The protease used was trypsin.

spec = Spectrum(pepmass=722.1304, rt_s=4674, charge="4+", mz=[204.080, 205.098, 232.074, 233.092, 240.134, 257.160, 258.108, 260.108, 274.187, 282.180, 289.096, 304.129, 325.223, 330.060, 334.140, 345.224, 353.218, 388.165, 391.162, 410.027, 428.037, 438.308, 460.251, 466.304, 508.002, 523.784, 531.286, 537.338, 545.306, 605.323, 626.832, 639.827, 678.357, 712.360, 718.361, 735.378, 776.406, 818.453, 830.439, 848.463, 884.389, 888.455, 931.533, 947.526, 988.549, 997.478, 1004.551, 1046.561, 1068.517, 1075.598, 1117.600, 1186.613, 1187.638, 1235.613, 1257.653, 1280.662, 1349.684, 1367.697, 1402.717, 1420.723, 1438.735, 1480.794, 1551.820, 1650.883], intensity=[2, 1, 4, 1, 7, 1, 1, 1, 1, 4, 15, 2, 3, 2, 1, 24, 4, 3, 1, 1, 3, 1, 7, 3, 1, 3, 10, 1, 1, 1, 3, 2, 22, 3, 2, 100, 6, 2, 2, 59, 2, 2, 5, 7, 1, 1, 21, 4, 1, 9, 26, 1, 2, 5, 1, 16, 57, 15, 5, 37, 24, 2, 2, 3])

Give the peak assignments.
| m/z | ion |
|---|---|
| 735.378 | y7 |
| 848.463 | y8 |
| 1349.684 | b14-18 |
| 1420.723 | b15-18 |
| 1117.600 | b12 |
| 345.224 | y3 |
| 1438.735 | b15 |
| 678.357 | y6 |
| 1004.551 | y10 |
| 1280.662 | b13 |
| 289.096 | int C(+57.02)AG |
| 1367.697 | b14 |
| 531.286 | y5 |
| 1075.598 | y11 |
| 460.251 | y4 |
| 240.134 | b3 |
| 947.526 | y9 |
| 776.406 | b16(2+) |
| 931.533 | b10 |
| 1235.613 | y12 |
| 282.180 | int PAL |
| 353.218 | b4 |
| 232.074 | int C(+57.02)A |
| 388.165 | int VC(+57.02)AG |
| 1650.883 | b17 |
| 466.304 | b5 |
| 325.223 | a4 |
| 204.080 | int C(+57.02)A-28 |
| 818.453 | b9 |
| 1551.820 | b16 |
| 258.108 | int ADA |
| 988.549 | b11 |
| 257.160 | y2-17 |
| 391.162 | int GFAD |
| 438.308 | a5 |
| 537.338 | b6 |
| 334.140 | int FAD |
| 260.108 | int VC(+57.02) |
| 274.187 | y2 |
| 205.098 | int GF |

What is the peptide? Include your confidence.
APALLAGHSLGEYSALVC(+57.02)AGVIGFADAVR
P(correct): 0.99
Other contenders: -

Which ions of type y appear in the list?
y2, y3, y4, y5, y6, y7, y8, y9, y10, y11 and y12.